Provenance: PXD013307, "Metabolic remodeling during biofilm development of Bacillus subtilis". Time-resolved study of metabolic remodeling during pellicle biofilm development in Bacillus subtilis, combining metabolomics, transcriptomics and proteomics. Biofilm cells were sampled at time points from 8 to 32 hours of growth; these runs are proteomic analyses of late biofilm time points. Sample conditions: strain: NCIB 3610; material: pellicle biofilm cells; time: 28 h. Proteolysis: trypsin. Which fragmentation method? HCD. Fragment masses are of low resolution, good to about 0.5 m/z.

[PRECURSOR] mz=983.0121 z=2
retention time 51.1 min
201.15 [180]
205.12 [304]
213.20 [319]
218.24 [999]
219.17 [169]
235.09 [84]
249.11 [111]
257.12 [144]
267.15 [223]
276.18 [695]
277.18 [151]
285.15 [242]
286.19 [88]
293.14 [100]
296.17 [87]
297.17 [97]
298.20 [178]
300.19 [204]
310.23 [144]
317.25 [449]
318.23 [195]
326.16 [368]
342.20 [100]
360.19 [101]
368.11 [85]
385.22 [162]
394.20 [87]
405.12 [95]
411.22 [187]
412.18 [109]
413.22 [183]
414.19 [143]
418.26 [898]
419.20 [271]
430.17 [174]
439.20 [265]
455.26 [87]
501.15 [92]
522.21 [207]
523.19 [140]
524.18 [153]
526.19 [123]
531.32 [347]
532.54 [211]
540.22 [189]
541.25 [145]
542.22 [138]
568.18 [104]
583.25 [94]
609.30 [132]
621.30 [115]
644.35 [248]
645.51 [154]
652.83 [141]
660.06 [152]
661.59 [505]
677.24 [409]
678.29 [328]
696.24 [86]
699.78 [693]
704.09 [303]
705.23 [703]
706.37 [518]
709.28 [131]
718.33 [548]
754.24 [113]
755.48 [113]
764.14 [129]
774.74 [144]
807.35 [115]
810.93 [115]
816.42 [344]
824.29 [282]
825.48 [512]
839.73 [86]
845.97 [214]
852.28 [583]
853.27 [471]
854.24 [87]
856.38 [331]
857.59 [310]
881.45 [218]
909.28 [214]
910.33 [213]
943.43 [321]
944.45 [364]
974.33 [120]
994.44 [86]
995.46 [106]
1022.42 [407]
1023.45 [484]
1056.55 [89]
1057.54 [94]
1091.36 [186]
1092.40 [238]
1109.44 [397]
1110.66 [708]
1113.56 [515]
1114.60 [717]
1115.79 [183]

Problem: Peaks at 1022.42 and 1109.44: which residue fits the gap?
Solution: A residue mass of 87.03, that of serine (S), matches the observed gap of 87.02.

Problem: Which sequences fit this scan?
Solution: GFAYEHFGLSPDIITVAK (confidence 99%)

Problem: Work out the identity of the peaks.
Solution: b2 = 205.12 | y2 = 218.24 | b3 = 276.18 | y3 = 317.25 | a4 = 411.22 | y4 = 418.26 | y4 M+1 = 419.20 | b4 = 439.20 | y5 = 531.32 | a5 = 540.22 | b5 = 568.18 | y6 = 644.35 | a6 = 677.24 | b6 = 705.23 | a7 = 824.29 | b7 = 852.28 | y8 = 856.38 | b8 = 909.28 | y9 = 943.43 | b9 = 1022.42 | y10 = 1056.55 | b10 = 1109.44 | y11 = 1113.56

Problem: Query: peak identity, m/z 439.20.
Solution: Assignment for m/z 439.20: b4, i.e. the first 4 residues (GFAY), charge 1+.

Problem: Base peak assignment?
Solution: Peak m/z 218.24 -> y2: the last 2 residues (AK), charge 1+.